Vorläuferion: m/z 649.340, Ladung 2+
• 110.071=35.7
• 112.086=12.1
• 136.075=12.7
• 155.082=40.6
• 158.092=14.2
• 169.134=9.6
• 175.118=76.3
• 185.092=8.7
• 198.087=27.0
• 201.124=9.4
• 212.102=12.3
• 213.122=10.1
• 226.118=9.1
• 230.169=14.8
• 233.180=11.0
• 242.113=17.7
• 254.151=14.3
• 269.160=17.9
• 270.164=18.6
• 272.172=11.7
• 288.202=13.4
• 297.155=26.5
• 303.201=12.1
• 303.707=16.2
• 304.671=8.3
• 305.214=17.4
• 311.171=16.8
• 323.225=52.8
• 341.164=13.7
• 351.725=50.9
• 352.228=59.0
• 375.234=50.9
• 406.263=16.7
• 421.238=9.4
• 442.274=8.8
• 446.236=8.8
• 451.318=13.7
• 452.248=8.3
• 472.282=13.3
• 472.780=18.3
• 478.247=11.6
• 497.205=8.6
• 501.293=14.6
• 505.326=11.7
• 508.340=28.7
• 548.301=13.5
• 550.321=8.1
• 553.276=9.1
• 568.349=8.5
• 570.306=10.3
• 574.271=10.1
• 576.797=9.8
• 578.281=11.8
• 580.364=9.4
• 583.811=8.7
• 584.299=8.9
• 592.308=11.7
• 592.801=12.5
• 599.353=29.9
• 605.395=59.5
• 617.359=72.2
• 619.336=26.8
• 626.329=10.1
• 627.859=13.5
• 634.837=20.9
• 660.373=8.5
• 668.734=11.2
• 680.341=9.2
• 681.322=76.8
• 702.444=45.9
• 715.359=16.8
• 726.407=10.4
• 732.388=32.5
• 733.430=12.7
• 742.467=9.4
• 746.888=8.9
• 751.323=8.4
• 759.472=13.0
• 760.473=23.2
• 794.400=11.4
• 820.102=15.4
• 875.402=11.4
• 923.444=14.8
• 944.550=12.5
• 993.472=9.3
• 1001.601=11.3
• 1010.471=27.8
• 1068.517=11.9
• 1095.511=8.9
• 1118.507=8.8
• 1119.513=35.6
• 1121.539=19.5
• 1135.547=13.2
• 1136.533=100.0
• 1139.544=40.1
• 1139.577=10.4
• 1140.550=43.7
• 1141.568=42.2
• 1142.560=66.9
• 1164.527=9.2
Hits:
#1 (tmtpro)-TC(cam)DLESLR | very strong
PTMs: a TMTpro tag on the N-terminus and carbamidomethylation on C2; Molecular formula: C47[13C]7H93N13[15N]2O19S; Monoisotopic mass: 1296.6668 Da; Intensity explained: 24%; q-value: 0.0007; Protein match: Glial fibrillary acidic protein (GFAP, P14136); Position in protein: 293-300; Organism: Homo sapiens; Neutral mass: 1296.665 Da; Cleavage: one end was not made by the enzyme; Order not fixed by the main ion series: none
Labelled peaks: 112.09 imm(R-NH3) | 158.09 y1-NH3 | 175.12 y1 | 288.20 y2 | 305.21 intact tag | 375.23 y3 | 406.26 b1 | 599.35 y5-H2O | 617.36 y5 | 681.32 b3 | 715.36 y6-NH3 | 732.39 y6 | 794.40 b4 | 875.40 y7-NH3 | 923.44 b5 | 1010.47 b6

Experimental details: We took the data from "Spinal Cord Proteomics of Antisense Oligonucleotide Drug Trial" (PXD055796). Sample origin: Homo sapiens. Sample conditions: run type: fraction series; material: spinal cord tissue; extract: high-pH reversed-phase peptide fraction; fraction: 60. Protease: trypsin. Run on Orbitrap Astral, fragmented with HCD.